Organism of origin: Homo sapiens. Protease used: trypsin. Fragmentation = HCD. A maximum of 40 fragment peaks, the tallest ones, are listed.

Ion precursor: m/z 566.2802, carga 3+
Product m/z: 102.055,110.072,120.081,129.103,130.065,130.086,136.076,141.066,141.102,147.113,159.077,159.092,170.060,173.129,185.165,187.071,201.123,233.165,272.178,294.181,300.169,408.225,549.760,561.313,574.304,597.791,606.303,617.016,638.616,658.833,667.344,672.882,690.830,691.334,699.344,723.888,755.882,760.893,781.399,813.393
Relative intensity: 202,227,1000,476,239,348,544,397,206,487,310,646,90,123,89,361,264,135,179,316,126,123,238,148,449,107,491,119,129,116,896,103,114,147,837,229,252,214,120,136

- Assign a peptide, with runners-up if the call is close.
  ADIWLM[+15.9949]RNSWNFK
P(correct): 99%

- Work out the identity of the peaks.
  imm F: 120.081
y(1)-H2O: 129.103
y(1)-NH3: 130.086
y(1): 147.113
a(2): 159.077
imm W: 159.092
b(2): 187.071
internal IW-CO: 272.178
y(2): 294.181
internal IW: 300.169
y(3): 408.225
y(8)^2: 549.760
y(9)-CH4SO^2: 574.304
y(9)-NH3^2: 597.791
y(9)^2: 606.303
y(10)-CH4SO^2: 667.344
y(10)-NH3^2: 690.830
y(10)-NH3^2 isotope: 691.334
y(10)^2: 699.344
y(11)-CH4SO^2: 723.888
y(11)^2: 755.882
y(12)-CH4SO^2: 781.399
y(12)^2: 813.393

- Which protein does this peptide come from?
  UDP-glucuronosyltransferase 2B10 (UGT2B10, P36537), residues 252 to 264.

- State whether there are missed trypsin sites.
  Yes, 1: after R7.

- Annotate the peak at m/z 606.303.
  The peak at m/z 606.303 belongs to y(9)^2, i.e. the last 9 residues (LMRNSWNFK), charge 2+.